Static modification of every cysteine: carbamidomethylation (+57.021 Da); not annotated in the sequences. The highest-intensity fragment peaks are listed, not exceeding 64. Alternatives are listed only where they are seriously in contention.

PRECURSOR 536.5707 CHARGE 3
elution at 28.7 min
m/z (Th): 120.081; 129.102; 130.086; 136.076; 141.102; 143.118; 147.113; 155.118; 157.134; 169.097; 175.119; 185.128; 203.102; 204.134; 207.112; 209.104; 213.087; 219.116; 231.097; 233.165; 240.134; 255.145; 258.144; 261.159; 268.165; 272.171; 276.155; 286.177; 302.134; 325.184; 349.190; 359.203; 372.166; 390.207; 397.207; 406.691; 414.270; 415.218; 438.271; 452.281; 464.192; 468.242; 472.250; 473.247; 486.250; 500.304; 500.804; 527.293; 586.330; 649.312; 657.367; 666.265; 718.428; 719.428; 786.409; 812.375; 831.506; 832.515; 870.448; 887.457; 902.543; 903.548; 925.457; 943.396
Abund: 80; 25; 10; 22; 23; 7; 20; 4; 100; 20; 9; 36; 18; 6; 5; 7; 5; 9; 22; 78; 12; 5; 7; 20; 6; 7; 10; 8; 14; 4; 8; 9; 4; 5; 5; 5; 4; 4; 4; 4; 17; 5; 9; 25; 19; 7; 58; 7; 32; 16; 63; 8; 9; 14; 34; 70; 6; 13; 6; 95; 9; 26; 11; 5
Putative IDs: unknown
Observed mass: 1606.690 Da

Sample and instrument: Experimental condition: organism: Metallosphaera javensis; material: whole cells; treatment: none (host monoculture). Protease used: trypsin. Setup: Orbitrap Exploris 480, HCD.